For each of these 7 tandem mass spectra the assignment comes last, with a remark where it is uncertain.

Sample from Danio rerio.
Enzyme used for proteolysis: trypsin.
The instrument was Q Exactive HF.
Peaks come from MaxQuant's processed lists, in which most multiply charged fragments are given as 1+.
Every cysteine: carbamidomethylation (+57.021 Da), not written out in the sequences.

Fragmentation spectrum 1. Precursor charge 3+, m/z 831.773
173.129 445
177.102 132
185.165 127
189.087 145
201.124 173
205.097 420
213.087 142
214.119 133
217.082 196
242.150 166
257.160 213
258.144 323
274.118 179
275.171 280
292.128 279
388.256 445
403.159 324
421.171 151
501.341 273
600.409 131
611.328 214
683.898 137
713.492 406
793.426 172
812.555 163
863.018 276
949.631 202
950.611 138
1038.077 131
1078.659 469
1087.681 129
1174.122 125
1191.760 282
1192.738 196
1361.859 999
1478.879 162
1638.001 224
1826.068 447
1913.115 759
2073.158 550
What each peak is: none made
Top hit: no peptide assigned

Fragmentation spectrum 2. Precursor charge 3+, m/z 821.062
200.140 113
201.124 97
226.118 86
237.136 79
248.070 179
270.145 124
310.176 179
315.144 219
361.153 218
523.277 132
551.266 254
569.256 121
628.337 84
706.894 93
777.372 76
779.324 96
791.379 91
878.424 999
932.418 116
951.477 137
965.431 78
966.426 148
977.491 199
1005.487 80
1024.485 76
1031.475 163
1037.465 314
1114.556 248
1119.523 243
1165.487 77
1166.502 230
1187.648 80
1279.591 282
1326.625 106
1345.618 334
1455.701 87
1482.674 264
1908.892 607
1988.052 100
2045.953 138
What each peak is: none made
Top hit: unassigned

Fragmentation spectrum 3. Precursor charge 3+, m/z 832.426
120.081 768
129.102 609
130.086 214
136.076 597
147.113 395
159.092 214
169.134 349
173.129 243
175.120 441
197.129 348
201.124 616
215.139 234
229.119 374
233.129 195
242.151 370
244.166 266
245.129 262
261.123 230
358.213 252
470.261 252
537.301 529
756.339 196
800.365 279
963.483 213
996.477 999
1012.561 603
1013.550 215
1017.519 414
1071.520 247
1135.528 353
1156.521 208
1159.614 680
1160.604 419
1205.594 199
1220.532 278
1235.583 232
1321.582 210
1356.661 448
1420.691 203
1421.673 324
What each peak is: none made
Top hit: not identified

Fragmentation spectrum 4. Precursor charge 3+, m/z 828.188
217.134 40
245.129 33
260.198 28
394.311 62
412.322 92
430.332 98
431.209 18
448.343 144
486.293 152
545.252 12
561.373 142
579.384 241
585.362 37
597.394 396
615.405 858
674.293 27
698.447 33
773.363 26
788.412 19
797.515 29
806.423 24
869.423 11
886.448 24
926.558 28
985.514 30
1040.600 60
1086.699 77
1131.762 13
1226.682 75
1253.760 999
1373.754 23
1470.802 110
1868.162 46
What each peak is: none made
Top hit: no confident match

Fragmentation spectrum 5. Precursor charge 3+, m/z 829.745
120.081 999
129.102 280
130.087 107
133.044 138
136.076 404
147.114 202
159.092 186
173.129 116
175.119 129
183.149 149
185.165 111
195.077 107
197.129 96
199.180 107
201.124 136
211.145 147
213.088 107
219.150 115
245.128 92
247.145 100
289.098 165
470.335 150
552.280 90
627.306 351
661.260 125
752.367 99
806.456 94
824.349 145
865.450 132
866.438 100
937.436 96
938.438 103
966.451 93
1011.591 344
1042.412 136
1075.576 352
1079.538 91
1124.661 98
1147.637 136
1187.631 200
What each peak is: none made
Top hit: no peptide assigned

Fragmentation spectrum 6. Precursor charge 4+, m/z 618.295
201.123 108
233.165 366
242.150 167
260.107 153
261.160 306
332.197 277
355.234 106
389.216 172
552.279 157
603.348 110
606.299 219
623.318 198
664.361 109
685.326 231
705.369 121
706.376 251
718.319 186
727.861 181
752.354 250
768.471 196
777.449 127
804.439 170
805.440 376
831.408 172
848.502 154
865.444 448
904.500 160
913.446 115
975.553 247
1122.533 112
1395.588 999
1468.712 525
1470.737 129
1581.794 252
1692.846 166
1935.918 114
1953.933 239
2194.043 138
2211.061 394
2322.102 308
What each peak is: none made
Top hit: unknown

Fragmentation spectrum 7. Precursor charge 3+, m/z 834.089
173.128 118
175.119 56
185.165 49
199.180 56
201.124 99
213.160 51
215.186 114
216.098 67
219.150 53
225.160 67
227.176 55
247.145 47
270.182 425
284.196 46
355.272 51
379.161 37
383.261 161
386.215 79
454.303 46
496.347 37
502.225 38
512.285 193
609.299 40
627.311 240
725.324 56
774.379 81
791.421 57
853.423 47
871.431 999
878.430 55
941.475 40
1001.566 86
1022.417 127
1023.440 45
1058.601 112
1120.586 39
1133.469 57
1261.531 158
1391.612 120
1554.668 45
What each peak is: none made
Top hit: no confident match